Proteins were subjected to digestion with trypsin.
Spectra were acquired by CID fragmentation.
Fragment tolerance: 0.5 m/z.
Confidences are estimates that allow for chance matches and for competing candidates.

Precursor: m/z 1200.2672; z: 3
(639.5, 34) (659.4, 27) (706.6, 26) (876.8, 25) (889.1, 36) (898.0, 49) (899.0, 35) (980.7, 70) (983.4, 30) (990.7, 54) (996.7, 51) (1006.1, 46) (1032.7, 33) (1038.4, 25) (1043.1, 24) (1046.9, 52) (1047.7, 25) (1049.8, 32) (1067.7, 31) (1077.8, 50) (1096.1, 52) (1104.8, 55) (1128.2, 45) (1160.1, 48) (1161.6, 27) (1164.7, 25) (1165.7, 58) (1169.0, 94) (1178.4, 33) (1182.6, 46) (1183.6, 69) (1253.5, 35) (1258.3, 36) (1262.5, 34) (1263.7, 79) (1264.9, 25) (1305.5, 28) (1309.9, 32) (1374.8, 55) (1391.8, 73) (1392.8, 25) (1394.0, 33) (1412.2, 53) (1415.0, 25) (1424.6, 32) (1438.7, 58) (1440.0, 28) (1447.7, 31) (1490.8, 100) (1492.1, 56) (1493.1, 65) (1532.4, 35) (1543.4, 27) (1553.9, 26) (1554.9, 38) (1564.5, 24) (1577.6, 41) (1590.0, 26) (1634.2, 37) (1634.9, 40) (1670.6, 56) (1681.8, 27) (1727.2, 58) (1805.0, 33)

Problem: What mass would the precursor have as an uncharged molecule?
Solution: (m/z − 1.00728) × 3 = 3597.780 Da.

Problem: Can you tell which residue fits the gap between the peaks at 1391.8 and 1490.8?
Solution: The two peaks differ by 99.0; this matches valine (V), residue mass 99.1.

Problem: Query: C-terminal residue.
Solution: Lysine [K].

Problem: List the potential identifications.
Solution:
- VTNSITHNISQNEDKISQVVQWSNVAMEIADK (prob. 0.99)

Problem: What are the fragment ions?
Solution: 1490.8 = y13 | 1169.0 = b21^2+ | 1263.7 = y11 | 1391.8 = y12 | 980.7 = b9 | 1727.2 = b31^2+ | 1438.7 = b13 | 1104.8 = b20^2+ | 990.7 = y9 | 1412.2 = b25^2+ | 1077.8 = y10 | 898.0 = b16^2+ | 1577.6 = b28^2+ | 1634.2 = b29^2+ | 1805.0 = y16 | 1309.9 = b12 | 1067.7 = b10 | 1447.7 = b26^2+ | 1305.5 = b23^2+ | 1161.6 = y31-18^3+ | 1681.8 = b15 | 1590.0 = y14 | 706.6 = y6 | 1553.9 = b14 | 876.8 = y8 | 1415.0 = y25-18^2+ | 1264.9 = y11 isotope | 1392.8 = y12 isotope

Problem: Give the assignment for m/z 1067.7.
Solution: That's b10 at m/z 1067.7, in other words the first 10 residues (VTNSITHNIS), charge 1+.

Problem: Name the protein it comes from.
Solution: UPF0478 protein SAV1739 (SAV1739, Q99TC5), residues 100 to 131.

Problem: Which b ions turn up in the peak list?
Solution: b9, b10, b12, b13, b14, b15, b16, b20, b21, b23, b25, b26, b28, b29 and b31.

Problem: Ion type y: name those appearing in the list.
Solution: y6, y8, y9, y10, y11, y12, y13, y14 and y16.